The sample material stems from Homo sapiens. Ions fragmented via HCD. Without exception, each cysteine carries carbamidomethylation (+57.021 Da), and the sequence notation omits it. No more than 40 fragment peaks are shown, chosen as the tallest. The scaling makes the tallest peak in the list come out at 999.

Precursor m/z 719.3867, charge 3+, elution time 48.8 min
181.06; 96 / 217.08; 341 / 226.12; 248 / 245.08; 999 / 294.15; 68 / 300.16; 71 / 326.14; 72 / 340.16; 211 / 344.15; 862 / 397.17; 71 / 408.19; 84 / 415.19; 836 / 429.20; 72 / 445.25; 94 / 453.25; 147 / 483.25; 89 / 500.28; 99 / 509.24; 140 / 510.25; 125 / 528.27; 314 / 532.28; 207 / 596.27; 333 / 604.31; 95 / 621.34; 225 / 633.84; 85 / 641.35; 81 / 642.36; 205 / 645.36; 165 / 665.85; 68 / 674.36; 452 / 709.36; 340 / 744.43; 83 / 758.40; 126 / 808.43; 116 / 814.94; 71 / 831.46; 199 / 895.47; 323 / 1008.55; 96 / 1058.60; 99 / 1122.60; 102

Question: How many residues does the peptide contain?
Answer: Length: 20 residues.

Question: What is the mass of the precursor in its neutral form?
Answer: In daltons, 2155.138, from (m/z − 1.00728) × 3.

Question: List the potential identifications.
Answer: DEVAILPAPQNLSVLSTNM(+15.99)K
Confidence: 99%

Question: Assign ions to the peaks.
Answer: 217.08 is a2 | 226.12 is int. PQ | 245.08 is b2 | 294.15 is y2 | 300.16 is int. EVA | 326.14 is b3-H2O | 340.16 is int. PQN | 344.15 is b3 | 397.17 is b4-H2O | 408.19 is y3 | 415.19 is b4 | 453.25 is int. PQNL | 500.28 is a5 | 509.24 is y4 | 510.25 is b5-H2O | 528.27 is b5 | 532.28 is y5-CH4SO | 596.27 is y5 | 621.34 is int. PAPQNL | 641.35 is b6 | 642.36 is y12-CH4SO 2+ | 645.36 is y6-CH4SO | 665.85 is y12-NH3 2+ | 674.36 is y12 2+ | 709.36 is y6 | 744.43 is y7-CH4SO | 758.40 is y14 2+ | 808.43 is y7 | 814.94 is y15 2+ | 831.46 is y8-CH4SO | 895.47 is y8 | 1008.55 is y9 | 1058.60 is y10-CH4SO | 1122.60 is y10

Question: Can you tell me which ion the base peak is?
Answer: m/z 245.08: b2, the first 2 residues (DE), charge 1+.

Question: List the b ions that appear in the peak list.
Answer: b2, b3, b4, b5 and b6.

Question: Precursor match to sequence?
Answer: Error +8.7 ppm vs. calculated m/z 719.3804.